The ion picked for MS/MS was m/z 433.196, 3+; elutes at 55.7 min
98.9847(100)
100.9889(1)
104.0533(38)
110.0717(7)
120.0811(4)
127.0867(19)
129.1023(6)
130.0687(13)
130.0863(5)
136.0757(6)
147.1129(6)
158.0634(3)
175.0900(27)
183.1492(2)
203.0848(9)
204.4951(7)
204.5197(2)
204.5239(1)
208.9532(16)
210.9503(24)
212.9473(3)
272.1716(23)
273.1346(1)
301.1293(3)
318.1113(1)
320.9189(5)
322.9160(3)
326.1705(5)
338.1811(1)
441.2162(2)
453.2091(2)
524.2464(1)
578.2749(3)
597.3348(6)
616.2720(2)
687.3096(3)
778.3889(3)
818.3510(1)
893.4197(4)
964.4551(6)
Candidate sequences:
1. MAMADSLHYMK (0.99)
Monoisotopic mass: 1296.5665 Da; Explained intensity: 34%; Bond coverage: 7 of 10; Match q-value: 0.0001; Precursor neutral mass: 1296.566 Da; Order taken from the database: M1-A2, S6-L7, Y9-M10
Assigned peaks: imm. M 104.0533, imm. H 110.0717, y_1-H2O 129.1023, y_1-NH3 130.0863, imm. Y 136.0757, y_1 147.1129, a_2 175.0900, b_2 203.0848, MAD internal 318.1113, SLH internal 338.1811, y_3 441.2162, DSLH internal 453.2091, y_4 578.2749, y_6 778.3889, y_7 893.4197, y_8 964.4551

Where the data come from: Cleavage enzyme: trypsin. Run on Q Exactive.